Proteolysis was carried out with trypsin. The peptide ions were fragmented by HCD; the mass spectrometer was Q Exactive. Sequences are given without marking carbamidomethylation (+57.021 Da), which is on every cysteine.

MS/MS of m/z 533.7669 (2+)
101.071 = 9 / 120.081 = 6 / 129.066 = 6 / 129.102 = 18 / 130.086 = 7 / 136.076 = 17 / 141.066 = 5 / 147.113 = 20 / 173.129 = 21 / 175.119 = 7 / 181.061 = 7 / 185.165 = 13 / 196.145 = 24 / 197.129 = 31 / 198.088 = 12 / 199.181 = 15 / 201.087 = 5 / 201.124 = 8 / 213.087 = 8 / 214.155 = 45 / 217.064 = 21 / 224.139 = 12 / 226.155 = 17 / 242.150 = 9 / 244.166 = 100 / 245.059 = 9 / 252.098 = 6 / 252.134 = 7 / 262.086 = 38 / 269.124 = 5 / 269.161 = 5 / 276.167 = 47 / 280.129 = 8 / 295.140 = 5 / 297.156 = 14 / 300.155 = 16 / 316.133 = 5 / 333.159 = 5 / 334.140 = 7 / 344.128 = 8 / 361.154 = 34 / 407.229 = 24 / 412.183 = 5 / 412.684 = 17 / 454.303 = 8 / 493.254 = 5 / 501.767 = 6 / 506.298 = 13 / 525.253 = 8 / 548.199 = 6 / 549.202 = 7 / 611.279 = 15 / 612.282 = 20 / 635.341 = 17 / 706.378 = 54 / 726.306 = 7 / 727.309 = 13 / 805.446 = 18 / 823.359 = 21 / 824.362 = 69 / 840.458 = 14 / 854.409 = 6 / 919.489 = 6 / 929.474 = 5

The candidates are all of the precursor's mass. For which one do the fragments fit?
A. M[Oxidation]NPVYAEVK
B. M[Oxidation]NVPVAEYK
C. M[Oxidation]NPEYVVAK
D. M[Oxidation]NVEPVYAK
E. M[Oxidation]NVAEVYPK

Option E. Matches among the b and y ions: 4 for A, 6 for B, 4 for C, 6 for D and 11 for E.

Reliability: confident, 99%
Peaks accounted for: 129.102 y1-H2O, 130.086 y1-NH3, 136.076 Imm-Y, 147.113 y1, 198.088 b2-CH4SO, 226.155 y2-H2O, 244.166 y2, 245.059 b2-NH3, 262.086 b2, 297.156 b3-CH4SO, 300.155 internal VAE, 333.159 a3, 344.128 b3-NH3, 361.154 b3, 407.229 y3, 501.767 precursor-CH4SO^2+, 506.298 y4, 525.253 precursor-NH3^2+, 635.341 y5, 706.378 y6, 805.446 y7, 823.359 b7, 919.489 y8